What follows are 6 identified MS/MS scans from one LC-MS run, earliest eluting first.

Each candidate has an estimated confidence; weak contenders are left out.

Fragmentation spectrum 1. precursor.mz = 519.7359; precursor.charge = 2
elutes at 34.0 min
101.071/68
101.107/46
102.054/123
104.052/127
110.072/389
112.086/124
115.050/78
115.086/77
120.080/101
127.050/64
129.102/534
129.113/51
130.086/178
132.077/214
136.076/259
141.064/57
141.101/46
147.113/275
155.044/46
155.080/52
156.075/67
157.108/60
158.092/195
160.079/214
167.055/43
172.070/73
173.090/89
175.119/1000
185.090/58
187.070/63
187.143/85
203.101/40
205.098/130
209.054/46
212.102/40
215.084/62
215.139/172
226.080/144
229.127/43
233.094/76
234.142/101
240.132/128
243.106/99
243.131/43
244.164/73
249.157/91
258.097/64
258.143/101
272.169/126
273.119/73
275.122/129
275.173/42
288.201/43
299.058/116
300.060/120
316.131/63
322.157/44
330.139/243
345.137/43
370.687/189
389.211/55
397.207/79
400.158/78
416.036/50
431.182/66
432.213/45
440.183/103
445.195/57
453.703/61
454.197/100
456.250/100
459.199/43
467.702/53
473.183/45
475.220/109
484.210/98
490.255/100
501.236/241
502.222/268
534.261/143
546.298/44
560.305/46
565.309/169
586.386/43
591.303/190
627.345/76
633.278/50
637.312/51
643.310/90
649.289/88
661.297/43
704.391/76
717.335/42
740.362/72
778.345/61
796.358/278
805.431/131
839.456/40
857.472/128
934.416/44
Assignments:
147.113  y1
234.142  y2
397.207  y3
534.261  y4
649.289  y5
796.358  y6
243.106  b2
129.102  y1-H2O
130.086  y1-NH3
778.345  y6-H2O
453.703  y7-H2O++
454.197  y7-NH3++
226.080  b2-NH3
400.158  internal-FDH
101.071  imm(Q)
101.107  imm(K)
110.072  imm(H)
120.080  imm(F)
136.076  imm(Y)
Ranking: {"NQFDHYSK": "secure, 99%"}

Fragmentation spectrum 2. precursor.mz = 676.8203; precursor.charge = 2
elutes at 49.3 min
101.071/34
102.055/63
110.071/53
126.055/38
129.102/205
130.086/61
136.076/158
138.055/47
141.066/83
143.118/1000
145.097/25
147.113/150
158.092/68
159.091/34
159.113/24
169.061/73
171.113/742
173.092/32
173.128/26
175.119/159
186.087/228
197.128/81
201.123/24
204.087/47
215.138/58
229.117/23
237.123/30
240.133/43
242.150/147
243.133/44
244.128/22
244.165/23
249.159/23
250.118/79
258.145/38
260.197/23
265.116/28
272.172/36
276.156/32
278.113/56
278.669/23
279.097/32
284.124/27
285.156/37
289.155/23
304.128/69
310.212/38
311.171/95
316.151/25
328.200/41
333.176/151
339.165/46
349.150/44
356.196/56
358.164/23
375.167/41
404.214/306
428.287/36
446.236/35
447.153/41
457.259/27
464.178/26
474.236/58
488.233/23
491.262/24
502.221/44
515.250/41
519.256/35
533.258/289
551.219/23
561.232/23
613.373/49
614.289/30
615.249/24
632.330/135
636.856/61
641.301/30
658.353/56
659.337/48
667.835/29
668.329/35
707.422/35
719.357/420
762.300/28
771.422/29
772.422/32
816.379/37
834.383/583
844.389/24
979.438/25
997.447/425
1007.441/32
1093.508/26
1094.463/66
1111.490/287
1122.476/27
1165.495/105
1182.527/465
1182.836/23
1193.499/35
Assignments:
147.113  y1
276.156  y2
333.176  y3
404.214  y4
533.258  y5
632.330  y6
719.357  y7
834.383  y8
997.447  y9
1111.490  y10
1182.527  y11
641.301  y12++
171.113  b2
242.150  b3
356.196  b4
519.256  b5
129.102  y1-H2O
130.086  y1-NH3
258.145  y2-H2O
316.151  y3-NH3
515.250  y5-H2O
816.379  y8-H2O
979.438  y9-H2O
1094.463  y10-NH3
1165.495  y11-NH3
339.165  b4-NH3
143.118  a2
328.200  a4
491.262  a5
158.092  internal-AN-CO
186.087  internal-AN
201.123  internal-VE-CO
229.117  internal-VE
250.118  internal-NY-CO
278.113  internal-NY
279.097  internal-YD
285.156  internal-VAN
349.150  internal-ANY
464.178  internal-ANYD
102.055  imm(E)
136.076  imm(Y)
Ranking: {"AVANYDSVEAGEK": "secure, 99%"}

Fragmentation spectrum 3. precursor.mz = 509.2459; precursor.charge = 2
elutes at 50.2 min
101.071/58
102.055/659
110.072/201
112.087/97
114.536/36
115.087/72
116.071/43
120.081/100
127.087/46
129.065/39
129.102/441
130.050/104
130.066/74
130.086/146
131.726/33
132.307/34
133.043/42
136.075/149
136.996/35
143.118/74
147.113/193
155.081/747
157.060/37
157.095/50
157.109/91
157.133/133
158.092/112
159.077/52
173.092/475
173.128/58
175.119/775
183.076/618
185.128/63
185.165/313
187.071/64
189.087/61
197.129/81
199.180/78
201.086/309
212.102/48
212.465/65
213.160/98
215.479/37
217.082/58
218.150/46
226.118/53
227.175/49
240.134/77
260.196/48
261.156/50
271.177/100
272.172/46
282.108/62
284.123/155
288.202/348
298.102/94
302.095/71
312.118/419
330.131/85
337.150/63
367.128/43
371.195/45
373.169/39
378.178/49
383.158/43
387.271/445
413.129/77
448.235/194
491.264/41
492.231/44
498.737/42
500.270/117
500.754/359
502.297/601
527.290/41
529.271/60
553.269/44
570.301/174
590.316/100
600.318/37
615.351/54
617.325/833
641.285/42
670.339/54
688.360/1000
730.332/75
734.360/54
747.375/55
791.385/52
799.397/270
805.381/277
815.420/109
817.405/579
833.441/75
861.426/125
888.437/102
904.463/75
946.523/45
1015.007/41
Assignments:
175.119  y1
288.202  y2
387.271  y3
502.297  y4
617.325  y5
688.360  y6
817.405  y7
888.437  y8
201.086  b2
330.131  b3
157.109  y1-H2O
158.092  y1-NH3
271.177  y2-NH3
799.397  y7-H2O
183.076  b2-H2O
312.118  b3-H2O
383.158  b4-H2O
102.055  a1
173.092  a2
159.077  internal-AD-CO
185.165  internal-VL-CO
187.071  internal-AD
213.160  internal-VL
302.095  internal-ADD
112.087  imm(R-NH3)
Ranking: {"EAEADDVLR": "secure, 99%"}

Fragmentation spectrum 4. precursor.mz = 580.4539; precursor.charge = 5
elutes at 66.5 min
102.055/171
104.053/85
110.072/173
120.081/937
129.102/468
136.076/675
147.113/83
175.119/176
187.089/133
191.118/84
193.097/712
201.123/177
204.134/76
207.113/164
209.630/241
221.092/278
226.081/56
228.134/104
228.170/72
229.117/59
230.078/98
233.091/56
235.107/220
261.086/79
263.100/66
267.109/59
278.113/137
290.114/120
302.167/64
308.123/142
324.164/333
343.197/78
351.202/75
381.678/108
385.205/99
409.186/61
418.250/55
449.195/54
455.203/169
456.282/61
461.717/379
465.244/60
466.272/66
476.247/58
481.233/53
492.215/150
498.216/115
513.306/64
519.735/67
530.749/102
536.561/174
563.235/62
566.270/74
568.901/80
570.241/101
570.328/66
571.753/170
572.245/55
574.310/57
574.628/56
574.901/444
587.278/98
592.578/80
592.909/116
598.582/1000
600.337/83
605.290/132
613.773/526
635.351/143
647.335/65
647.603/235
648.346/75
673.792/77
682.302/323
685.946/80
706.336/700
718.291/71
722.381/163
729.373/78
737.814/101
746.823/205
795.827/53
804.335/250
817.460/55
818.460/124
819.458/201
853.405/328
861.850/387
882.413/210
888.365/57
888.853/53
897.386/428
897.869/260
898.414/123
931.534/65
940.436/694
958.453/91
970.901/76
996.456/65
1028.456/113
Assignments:
175.119  y1
418.250  y3
209.630  y3++
324.164  y5++
381.678  y6++
519.735  y8++
613.773  y10++
682.302  y11++
455.203  y11+++
746.823  y12++
498.216  y12+++
804.335  y13++
536.561  y13+++
861.850  y14++
574.901  y14+++
598.582  y15+++
970.901  y16++
647.603  y16+++
685.946  y17+++
228.170  b2
343.197  b3
456.282  b4
513.306  b5
600.337  b6
729.373  b7
958.453  b9
673.792  y11-NH3++
737.814  y12-H2O++
795.827  y13-NH3++
888.365  y15-H2O++
888.853  y15-NH3++
940.436  b9-H2O
201.123  internal-DI-CO
229.117  internal-DI
230.078  internal-ND
267.109  internal-EH
102.055  imm(E)
110.072  imm(H)
120.081  imm(F)
Ranking: {"VKDIGSENDFADDEHSTFEDNDSRR": "secure, 99%"}

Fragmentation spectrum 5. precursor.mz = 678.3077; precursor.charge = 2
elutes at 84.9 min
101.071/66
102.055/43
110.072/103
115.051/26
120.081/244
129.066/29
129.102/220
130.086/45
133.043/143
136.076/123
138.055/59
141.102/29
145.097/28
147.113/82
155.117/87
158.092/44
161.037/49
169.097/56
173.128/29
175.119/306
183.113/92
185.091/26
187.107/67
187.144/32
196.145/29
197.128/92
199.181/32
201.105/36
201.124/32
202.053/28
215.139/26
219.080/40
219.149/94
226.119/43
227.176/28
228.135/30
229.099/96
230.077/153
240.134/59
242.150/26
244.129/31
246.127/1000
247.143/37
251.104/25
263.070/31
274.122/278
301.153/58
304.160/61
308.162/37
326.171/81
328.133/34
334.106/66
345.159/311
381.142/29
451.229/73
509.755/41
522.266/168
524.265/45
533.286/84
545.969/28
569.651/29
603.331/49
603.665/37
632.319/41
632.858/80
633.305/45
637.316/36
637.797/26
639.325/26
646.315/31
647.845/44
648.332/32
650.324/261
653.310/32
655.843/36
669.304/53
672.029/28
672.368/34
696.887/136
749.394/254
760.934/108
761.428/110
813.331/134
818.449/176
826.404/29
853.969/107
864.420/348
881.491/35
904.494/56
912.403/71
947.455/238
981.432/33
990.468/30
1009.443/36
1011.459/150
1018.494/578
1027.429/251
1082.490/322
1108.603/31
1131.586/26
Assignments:
175.119  y1
304.160  y2
451.229  y3
522.266  y4
650.324  y5
749.394  y6
864.420  y7
1011.459  y8
1082.490  y9
274.122  b2
345.159  b3
158.092  y1-NH3
632.319  y5-H2O
947.455  y8-CH4SO
1018.494  y9-CH4SO
133.043  a1
246.127  a2
669.304  precursor-H2O++
219.080  internal-AM[Oxidation]
228.135  internal-VQ
263.070  internal-M[Oxidation]D
334.106  internal-AM[Oxidation]D
101.071  imm(Q)
102.055  imm(E)
120.081  imm(F)
Ranking: {"C[Carbamidomethyl]LAM[Oxidation]DVQAFER": "secure, 99%"}

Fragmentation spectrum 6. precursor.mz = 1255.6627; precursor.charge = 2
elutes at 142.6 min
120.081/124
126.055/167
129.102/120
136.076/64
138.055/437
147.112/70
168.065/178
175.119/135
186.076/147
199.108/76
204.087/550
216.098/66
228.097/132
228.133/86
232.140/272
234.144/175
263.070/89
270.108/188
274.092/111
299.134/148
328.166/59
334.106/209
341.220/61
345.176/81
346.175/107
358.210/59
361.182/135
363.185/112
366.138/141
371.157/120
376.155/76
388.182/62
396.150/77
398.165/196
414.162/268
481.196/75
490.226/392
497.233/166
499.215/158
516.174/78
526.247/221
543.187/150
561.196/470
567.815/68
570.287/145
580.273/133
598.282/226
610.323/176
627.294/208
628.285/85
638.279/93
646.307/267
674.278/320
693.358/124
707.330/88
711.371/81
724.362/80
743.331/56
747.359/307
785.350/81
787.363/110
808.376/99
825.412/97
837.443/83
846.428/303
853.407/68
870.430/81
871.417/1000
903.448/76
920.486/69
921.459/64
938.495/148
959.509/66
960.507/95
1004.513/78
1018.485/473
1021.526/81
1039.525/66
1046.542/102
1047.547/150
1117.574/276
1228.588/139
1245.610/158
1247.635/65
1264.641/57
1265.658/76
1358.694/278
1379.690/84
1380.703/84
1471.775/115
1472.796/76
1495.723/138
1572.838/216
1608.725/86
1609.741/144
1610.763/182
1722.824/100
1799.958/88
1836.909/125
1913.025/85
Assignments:
147.112  y1
234.144  y2
363.185  y3
526.247  y4
627.294  y5
871.417  y7
1018.485  y8
1117.574  y9
1245.610  y10
1358.694  y11
1471.775  y12
1572.838  y13
1799.958  y15
1913.025  y16
199.108  b2
371.157  b4
499.215  b5
598.282  b6
711.371  b7
825.412  b8
938.495  b9
1039.525  b10
129.102  y1-H2O
345.176  y3-H2O
853.407  y7-H2O
1228.588  y10-NH3
481.196  b5-H2O
580.273  b6-H2O
693.358  b7-H2O
808.376  b8-NH3
920.486  b9-H2O
921.459  b9-NH3
1021.526  b10-H2O
228.133  a3
570.287  a6
270.108  internal-PGD
328.166  internal-PFT-H2O
341.220  internal-QVL
346.175  internal-PFT
398.165  internal-PGDQ
497.233  internal-PGDQV
638.279  internal-PFTYE
120.081  imm(F)
136.076  imm(Y)
Ranking: {"TPGDQVLNLTILQVFPFTYESK": "secure, 99%"}

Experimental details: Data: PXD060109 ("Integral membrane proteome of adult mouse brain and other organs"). Species sampled: Mus musculus. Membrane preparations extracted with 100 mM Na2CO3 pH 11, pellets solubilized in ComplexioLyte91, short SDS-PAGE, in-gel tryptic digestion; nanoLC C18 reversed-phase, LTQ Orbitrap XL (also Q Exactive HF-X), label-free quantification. Digestion protease: trypsin.